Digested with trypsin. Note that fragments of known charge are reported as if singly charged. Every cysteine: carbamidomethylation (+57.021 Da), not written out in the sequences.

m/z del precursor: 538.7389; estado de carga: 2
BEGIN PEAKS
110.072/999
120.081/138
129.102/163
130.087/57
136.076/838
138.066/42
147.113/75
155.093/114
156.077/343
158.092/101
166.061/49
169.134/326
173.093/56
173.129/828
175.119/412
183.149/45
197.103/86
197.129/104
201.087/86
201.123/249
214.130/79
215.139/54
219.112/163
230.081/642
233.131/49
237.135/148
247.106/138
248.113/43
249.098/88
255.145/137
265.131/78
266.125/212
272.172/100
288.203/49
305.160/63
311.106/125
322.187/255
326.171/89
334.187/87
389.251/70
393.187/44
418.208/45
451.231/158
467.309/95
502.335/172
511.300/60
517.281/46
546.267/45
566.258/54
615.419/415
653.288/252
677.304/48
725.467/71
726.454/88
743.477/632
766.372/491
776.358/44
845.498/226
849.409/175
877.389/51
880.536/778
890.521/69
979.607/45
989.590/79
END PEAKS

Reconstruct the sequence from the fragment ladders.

The precursor sits at m/z 538.7389 with charge 2+, so the neutral mass is 1075.463 Da.

y ladder, read from the C-terminal end, beginning with water plus a proton (19.018):
y1 175.119: +156.101 = R
y2 322.187: +147.068 = F
y3 451.231: +129.044 = E
y4 566.258: +115.027 = D
y5 653.288: +87.030 = S
y6 766.372: +113.084 = L/I
MH+ exceeds the last y ion by 310.10, corresponding to perhaps M(+15.99) + Y (order unknown)

What the steps support is [310.10]LSDEFR; they leave the rest open. Read L as L or I.

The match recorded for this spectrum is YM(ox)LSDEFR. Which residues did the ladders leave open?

310.10 Da is YM(ox), whose residues add up to 310.099.
Peptide mass: 1075.464 Da (calculated).

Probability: 0.99
Matched peaks: 120.08 = immonium F | 136.08 = immonium Y | 158.09 = y1-NH3+ | 175.12 = y1+ | 247.11 = b2-CH4SO+ | 305.16 = y2-NH3+ | 311.11 = b2+ | 322.19 = y2+ | 451.23 = y3+ | 566.26 = y4+ | 653.29 = y5+ | 766.37 = y6+ | 849.41 = y7-CH4SO+